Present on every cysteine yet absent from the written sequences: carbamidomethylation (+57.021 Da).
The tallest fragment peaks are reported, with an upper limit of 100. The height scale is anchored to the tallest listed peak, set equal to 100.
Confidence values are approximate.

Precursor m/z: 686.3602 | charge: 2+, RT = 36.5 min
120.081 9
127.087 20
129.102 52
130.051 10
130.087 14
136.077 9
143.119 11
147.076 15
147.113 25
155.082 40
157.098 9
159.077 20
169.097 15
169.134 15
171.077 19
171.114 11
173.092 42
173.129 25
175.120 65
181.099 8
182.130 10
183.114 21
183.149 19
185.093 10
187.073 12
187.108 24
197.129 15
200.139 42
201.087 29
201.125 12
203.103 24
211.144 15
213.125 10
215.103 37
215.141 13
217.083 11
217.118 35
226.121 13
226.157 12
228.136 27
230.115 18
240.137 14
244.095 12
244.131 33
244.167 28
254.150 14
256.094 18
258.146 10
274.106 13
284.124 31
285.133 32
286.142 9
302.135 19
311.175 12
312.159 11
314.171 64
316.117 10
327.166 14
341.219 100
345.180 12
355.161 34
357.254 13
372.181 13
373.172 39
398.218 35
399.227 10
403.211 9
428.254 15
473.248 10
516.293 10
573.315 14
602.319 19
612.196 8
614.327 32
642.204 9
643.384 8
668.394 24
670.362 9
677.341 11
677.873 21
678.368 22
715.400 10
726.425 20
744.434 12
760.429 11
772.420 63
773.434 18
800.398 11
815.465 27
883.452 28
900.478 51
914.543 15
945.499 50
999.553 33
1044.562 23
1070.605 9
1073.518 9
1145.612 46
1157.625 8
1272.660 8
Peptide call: VDSAVQGLSSSPPK
Estimated confidence: secure
PTMs: none; Formula: C58H98N16O22; Monoisotopic mass: 1370.7042 Da; Precursor error: +1.2 ppm; Cleavages seen: 12 of 13; Measured neutral mass: 1370.706 Da; Order not shown by the fragments: none
Marked peaks: 129.10: y1-H2O; 130.09: y1-NH3; 147.11: y1; 187.11: a2; 215.10: b2; 226.16: y2-H2O; 240.14: int SAV-H2O; 244.17: y2; 256.09: int DSA-H2O; 258.15: int SAV; 274.11: int DSA; 284.12: b3-H2O; 302.14: b3; 341.22: y3; 345.18: a4; 355.16: b4-H2O; 373.17: b4; 428.25: y4; 602.32: y6; 715.40: y7; 772.42: y8; 883.45: y9-NH3; 900.48: y9; 999.55: y10; 1070.61: y11; 1157.63: y12; 1272.66: y13

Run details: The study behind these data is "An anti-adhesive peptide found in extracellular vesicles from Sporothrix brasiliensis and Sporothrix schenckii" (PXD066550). The sample was sourced from Sporothrix sp. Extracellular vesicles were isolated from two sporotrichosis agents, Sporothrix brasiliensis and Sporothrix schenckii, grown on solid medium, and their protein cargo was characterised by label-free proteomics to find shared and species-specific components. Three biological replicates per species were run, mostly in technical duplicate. Protein cleavage by trypsin. Instrument = Orbitrap Exploris 480; fragmentation = HCD.